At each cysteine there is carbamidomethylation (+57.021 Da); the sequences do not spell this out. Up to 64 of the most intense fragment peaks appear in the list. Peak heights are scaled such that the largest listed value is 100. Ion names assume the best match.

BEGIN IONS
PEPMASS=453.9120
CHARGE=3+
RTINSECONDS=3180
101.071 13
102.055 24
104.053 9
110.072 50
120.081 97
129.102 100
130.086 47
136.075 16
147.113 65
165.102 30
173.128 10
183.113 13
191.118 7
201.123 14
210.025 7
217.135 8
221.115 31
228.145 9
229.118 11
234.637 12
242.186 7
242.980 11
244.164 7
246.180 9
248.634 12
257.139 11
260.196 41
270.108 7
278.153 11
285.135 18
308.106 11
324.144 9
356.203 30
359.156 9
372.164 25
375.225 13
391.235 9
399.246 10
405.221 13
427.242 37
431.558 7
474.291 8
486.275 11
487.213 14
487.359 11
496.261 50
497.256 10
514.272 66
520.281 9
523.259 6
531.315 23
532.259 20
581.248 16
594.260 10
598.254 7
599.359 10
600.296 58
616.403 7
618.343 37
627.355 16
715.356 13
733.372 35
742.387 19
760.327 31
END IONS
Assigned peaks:
147.113	y1 +K
260.196	y2 +L
375.225	y3 +D
474.291	y4 +V
531.315	y5 +G
618.343	y6 +S
733.372	y7 +N[+0.9840]
228.145	b2 +RA
356.203	b3 +Q
427.242	b4 +A
514.272	b5 +S
627.355	b6 +L
742.387	b7 +N[+0.9840]
129.102	y1-H2O
130.086	y1-NH3
242.186	y2-H2O
715.356	y7-H2O
496.261	b5-H2O
248.634	b5-H2O 2+
399.246	a4
486.275	a5
599.359	a6
359.156	N[+0.9840]SGV internal
101.071	immonium Q
Plausible peptides: {"RAQASLN[+0.9840]SGVDLK": "firm, 99%"}
Chemical formula: C56H98N18O21
Monoisotopic mass: 1358.7154 Da
Explained intensity: 50%
Bonds covered: 11 of 12
Protein match: MOB kinase activator 3B (MOB3B, Q86TA1)
Location: 33-45
Precursor neutral mass: 1358.714 Da

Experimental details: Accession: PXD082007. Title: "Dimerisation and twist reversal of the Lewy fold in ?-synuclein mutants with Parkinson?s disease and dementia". Biological source: Homo sapiens. Sample details: material: brain; extract: sarkosyl-insoluble fraction; clinical group: Parkinson's disease; method: label-free LC-MS/MS, Q Exactive Plus. Digestion: trypsin. Which fragmentation method? HCD.